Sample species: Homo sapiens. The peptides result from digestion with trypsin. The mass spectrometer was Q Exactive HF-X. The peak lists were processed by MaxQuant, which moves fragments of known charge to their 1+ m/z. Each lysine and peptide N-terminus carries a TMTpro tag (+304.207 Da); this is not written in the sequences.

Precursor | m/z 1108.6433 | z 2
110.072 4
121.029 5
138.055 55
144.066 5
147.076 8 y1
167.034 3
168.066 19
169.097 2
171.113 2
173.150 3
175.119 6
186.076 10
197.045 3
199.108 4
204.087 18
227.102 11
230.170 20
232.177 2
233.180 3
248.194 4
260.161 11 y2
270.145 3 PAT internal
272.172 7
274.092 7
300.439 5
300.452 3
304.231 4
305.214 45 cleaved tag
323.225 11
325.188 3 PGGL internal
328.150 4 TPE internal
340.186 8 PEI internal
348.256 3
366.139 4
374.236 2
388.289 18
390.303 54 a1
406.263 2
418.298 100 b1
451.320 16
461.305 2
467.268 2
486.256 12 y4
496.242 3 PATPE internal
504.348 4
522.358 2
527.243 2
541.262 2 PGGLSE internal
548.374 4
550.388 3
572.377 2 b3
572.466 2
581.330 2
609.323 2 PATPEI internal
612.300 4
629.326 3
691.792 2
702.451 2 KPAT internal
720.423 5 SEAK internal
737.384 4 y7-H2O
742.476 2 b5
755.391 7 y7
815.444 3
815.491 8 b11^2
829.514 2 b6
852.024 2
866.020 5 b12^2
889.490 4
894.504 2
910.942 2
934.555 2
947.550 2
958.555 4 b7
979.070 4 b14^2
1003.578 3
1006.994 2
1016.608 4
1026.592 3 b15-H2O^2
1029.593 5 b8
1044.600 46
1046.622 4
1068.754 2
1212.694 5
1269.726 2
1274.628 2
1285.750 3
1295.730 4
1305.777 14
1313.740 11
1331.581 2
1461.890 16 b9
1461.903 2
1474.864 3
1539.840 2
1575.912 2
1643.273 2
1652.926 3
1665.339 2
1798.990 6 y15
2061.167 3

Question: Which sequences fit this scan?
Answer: IPGGLSEAKPATPEIQ - 0.99

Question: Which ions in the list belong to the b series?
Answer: b1, b3, b5, b6, b7, b8, b9, b11, b12 and b14.

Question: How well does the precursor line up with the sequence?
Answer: Calculation gives m/z 1108.6427, hence an error of +0.5 ppm.